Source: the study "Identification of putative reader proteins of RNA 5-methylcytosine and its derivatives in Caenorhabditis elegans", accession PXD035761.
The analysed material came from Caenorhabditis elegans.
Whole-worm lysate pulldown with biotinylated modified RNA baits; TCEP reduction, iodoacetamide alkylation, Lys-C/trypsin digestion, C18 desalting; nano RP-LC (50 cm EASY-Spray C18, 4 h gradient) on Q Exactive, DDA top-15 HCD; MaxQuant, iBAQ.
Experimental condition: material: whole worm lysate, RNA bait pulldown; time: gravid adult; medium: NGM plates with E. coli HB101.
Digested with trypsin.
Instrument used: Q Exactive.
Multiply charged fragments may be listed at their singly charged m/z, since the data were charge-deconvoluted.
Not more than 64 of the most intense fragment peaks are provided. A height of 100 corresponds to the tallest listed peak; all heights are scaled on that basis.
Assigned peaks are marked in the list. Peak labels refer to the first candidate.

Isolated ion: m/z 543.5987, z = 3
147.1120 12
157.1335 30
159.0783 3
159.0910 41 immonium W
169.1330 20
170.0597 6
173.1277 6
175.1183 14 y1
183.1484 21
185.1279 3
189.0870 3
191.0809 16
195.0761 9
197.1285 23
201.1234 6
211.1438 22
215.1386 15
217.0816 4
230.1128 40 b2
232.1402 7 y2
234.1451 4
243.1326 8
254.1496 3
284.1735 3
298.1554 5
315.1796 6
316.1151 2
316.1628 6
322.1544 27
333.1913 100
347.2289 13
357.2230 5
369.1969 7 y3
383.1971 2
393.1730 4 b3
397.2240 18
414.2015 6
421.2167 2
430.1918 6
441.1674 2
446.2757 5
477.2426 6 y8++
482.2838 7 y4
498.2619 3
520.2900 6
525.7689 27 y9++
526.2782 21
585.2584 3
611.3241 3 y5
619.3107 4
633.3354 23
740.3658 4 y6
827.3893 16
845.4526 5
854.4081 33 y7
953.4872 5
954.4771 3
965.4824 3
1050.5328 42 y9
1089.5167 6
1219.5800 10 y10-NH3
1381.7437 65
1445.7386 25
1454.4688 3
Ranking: {"TQYWPVNEEIHGR": "confident"}
Monoisotopic mass: 1627.7743 Da; Intensity explained: 29%; Protein match: Mitochondrial-processing peptidase subunit beta (mppb-1, Q23295); Residues: 441-453